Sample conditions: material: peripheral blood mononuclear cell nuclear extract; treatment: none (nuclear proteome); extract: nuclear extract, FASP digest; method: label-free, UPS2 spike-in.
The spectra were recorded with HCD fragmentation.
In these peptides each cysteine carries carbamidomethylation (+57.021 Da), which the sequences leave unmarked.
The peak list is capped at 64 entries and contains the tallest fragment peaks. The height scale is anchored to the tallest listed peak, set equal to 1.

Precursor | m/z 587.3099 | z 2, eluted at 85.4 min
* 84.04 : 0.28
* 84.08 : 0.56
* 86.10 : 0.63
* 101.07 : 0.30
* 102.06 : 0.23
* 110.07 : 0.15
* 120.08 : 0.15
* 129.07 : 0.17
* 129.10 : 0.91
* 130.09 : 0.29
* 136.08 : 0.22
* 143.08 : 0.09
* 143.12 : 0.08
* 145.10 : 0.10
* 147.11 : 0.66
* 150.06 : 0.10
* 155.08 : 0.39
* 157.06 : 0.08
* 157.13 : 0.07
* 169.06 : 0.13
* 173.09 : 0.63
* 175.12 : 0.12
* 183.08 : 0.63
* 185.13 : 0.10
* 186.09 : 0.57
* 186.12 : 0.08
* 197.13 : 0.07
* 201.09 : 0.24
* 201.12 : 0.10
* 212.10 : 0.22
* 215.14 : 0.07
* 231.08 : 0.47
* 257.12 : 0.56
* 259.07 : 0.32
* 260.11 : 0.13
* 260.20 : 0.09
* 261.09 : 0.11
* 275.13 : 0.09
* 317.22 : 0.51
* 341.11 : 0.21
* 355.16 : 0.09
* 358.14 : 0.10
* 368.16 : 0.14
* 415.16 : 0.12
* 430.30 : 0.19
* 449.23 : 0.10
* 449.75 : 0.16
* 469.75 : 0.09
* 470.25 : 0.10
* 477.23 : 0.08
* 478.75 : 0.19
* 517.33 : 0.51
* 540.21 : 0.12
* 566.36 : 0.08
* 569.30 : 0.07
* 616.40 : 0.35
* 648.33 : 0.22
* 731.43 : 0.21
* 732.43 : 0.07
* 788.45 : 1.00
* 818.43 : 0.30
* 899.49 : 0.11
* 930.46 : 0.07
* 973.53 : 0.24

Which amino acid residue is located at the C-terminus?
Lysine, i.e. K.

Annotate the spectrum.
84.04	immonium E-H2O
84.08	immonium K-NH3
86.10	immonium L/I
101.07	immonium Q
102.06	a1
129.07	AG internal
129.10	y1-H2O
130.09	y1-NH3
147.11	y1
173.09	a2
183.08	b2-H2O
186.09	GQ internal
201.09	b2
201.12	SI internal
257.12	AGQ internal
260.20	y2
317.22	y3
368.16	b4-H2O
430.30	y4
449.75	y9-H2O++
478.75	y10-NH3++
517.33	y5
540.21	b6-H2O
616.40	y6
731.43	y7
788.45	y8
899.49	y9-NH3
973.53	y10

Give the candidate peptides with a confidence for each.
EAGQGDVSIGIK (confident)

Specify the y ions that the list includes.
y1, y2, y3, y4, y5, y6, y7, y8 and y10.

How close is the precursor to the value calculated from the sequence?
Calc. m/z 587.3091, error +1.3 ppm.

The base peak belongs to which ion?
The peak at m/z 788.45 is assigned to y8, which represents the last 8 residues (GDVSIGIK), charge 1+.

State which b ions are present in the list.
b2.